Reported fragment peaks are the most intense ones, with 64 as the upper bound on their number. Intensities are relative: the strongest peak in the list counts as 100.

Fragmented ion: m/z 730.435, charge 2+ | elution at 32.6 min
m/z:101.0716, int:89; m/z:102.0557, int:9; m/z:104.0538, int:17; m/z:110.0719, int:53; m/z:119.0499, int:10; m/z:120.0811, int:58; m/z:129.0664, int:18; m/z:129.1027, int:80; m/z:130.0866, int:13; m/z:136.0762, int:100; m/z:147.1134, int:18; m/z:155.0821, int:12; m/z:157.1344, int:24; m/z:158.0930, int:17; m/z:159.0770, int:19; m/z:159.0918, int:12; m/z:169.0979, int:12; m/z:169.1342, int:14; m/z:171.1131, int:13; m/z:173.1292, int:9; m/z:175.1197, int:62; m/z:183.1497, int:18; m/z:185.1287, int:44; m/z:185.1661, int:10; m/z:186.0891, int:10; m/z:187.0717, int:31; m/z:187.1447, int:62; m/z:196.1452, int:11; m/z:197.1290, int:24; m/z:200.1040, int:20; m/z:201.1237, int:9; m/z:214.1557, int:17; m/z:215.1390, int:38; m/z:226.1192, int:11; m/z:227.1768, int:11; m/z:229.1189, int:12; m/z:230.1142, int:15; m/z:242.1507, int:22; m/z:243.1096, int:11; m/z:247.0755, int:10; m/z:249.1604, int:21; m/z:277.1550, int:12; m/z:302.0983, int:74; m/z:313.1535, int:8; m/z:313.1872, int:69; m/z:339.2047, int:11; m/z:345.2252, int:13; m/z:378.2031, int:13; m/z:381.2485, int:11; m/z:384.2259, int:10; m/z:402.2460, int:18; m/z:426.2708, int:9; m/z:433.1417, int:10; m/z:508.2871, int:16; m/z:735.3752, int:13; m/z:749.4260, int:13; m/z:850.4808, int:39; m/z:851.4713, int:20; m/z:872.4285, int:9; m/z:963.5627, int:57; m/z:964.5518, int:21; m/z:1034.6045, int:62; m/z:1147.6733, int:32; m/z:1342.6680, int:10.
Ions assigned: 175.1197 y1, 345.2252 y3, 508.2871 y4, 749.4260 y6, 850.4808 y7, 963.5627 y8, 1034.6045 y9, 1147.6733 y10, 185.1287 b2, 313.1872 b3, 426.2708 b4, 158.0930 y1-17, 157.1344 a2, 384.2259 int(AQLA), 101.0716 imm. Q, 136.0762 imm. Y
Interpretation: LAQLALTQLYGIR
Conf.: near certain, 99%
Alternatives: none
Modifications: none; Formula: C67H114N18O18; Calculated mass: 1458.8558 Da; Explained intensity: 41%; Bond coverage: 9 of 12; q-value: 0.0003; Protein match: 4-hydroxythreonine-4-phosphate dehydrogenase (pdxA, A0A0K2G7I5); Residues: 203-215; Protein's organism: Nitrospira moscoviensis; Residues whose order the peaks leave open: L1-A2, Q8-L9, G11-I12

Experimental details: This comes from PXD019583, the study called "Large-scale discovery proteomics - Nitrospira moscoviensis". Organism: Nitrospira moscoviensis. Sample details: strain: M-1; genome: NZ_CP011801.1; material: cells; medium: NOB mineral salts medium with nitrite; setting: membrane bioreactor, steady state; extract: membrane protein fraction (DDM solubilised). Peptides were generated by digestion with trypsin. The mass spectrometer was Q Exactive.